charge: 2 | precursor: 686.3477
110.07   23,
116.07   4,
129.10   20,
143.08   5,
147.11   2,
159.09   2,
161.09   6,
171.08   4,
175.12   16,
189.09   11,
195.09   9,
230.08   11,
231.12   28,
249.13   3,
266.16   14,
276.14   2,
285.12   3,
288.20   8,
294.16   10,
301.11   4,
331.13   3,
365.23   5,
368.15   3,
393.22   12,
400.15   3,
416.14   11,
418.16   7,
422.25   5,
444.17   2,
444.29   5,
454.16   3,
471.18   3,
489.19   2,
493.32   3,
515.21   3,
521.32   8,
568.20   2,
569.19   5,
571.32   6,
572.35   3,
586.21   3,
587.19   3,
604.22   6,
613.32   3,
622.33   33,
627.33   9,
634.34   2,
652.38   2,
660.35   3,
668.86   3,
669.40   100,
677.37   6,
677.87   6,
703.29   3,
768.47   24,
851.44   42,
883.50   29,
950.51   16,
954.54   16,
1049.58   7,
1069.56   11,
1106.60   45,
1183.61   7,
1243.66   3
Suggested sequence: STNDADVPQGVIR (99%)
Mods: none
Formula: C56H94N18O22
Mass error: +1.3 ppm
Matched intensity: 46%
Backbone bonds with an ion: 10 of 12
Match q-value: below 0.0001
From protein: Rho GTPase-activating protein 18 (ARHGAP18, Q8N392)
Organism: Homo sapiens
Assigned peaks:
110.07   23 [?],
116.07   4 [?],
129.10   20 [?],
143.08   5 [?],
147.11   2 [?],
159.09   2 [?],
161.09   6 [a(2)],
171.08   4 [b(2)-H2O],
175.12   16 [y(1)],
189.09   11 [b(2)],
195.09   9 [?],
230.08   11 [internal ND],
231.12   28 [?],
249.13   3 [?],
266.16   14 [?],
276.14   2 [?],
285.12   3 [b(3)-H2O],
288.20   8 [y(2)],
294.16   10 [?],
301.11   4 [internal NDA],
331.13   3 [internal TND],
365.23   5 [?],
368.15   3 [?],
393.22   12 [?],
400.15   3 [b(4)-H2O],
416.14   11 [internal NDAD],
418.16   7 [b(4)],
422.25   5 [?],
444.17   2 [?],
444.29   5 [y(4)],
454.16   3 [?],
471.18   3 [b(5)-H2O],
489.19   2 [b(5)],
493.32   3 [?],
515.21   3 [?],
521.32   8 [?],
568.20   2 [?],
569.19   5 [?],
571.32   6 [?],
572.35   3 [y(5)],
586.21   3 [b(6)-H2O],
587.19   3 [b(6)-NH3],
604.22   6 [b(6)],
613.32   3 [?],
622.33   33 [?],
627.33   9 [?],
634.34   2 [?],
652.38   2 [y(6)-NH3],
660.35   3 [?],
668.86   3 [?],
669.40   100 [y(6)],
677.37   6 [?],
677.87   6 [?],
703.29   3 [b(7)],
768.47   24 [y(7)],
851.44   42 [?],
883.50   29 [y(8)],
950.51   16 [?],
954.54   16 [y(9)],
1049.58   7 [?],
1069.56   11 [y(10)],
1106.60   45 [?],
1183.61   7 [y(11)],
1243.66   3 [?]
Looks chimeric with: KHGVVPLATYMR, 2+, precursor 686.38. Ions: 266.16: b(2); 422.25: b(4); 521.32: b(5); 851.44: y(7); 950.51: y(8); 1049.58: y(9); 1106.60: y(10); 1243.66: y(11)

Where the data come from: Species in the dataset: Homo sapiens and Mus musculus. enzyme=trypsin. Instrument = Q Exactive.